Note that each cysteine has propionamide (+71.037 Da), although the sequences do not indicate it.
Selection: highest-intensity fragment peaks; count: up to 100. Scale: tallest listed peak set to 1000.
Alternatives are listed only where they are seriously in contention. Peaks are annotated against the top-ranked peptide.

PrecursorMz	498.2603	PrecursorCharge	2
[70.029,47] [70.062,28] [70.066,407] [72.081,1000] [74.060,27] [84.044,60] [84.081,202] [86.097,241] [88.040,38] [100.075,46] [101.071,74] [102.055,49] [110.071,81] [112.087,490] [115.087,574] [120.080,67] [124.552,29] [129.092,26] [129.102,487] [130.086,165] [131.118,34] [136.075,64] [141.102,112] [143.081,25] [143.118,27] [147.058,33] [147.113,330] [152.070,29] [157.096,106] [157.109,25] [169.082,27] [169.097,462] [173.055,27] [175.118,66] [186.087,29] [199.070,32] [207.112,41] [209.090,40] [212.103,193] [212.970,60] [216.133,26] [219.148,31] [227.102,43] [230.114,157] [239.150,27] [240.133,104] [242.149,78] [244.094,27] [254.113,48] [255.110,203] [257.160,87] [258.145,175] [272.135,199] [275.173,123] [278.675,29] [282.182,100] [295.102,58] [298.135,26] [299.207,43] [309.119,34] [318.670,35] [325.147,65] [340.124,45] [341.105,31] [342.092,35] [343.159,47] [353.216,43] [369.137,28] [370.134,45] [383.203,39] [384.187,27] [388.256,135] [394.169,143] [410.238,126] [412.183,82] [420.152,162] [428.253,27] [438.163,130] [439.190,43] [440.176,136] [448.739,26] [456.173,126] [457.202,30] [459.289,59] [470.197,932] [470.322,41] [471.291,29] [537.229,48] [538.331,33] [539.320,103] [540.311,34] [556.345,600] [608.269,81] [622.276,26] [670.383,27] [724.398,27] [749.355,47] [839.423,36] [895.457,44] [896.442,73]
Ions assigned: 147.113 y1 +K; 275.173 y2 +Q; 388.256 y3 +L; 459.289 y4 +A; 556.345 y5 +P; 278.675 y5(2+); 724.398 y7 +AN(-nh3); 839.423 y8 +D; 896.442 y9 +G; 157.096 b2 +VG; 343.159 b4 +DA; 440.176 b5 +N(-nh3); 537.229 b6 +P; 608.269 b7 +A; 130.086 y1-17; 257.160 y2-18; 258.145 y2-17; 539.320 y5-17; 318.670 y6-17(2+); 254.113 b3-18; 325.147 b4-18; 129.102 a2; 412.183 a5; 141.102 int(PA-28); 169.097 int(PA); 173.055 int(GD); 242.149 int(LQ); 244.094 int(GDA); 282.182 int(PAL); 410.238 int(PALQ); 70.066 imm. P; 72.081 imm. V; 84.044 imm. Q-17; 84.081 imm. K-17; 86.097 imm. L/I; 88.040 imm. D; 101.071 imm. Q
First choice: VGDAN(-nh3)PALQK, 0.75; else other, 0.25
Measured neutral mass: 994.506 Da

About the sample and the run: organism=Bos taurus. Sample details: strain: German Holstein; material: kidney cortex and medulla; medium: total mixed ration, 15% crude protein. The digestion used trypsin. Recorded on Q Exactive HF.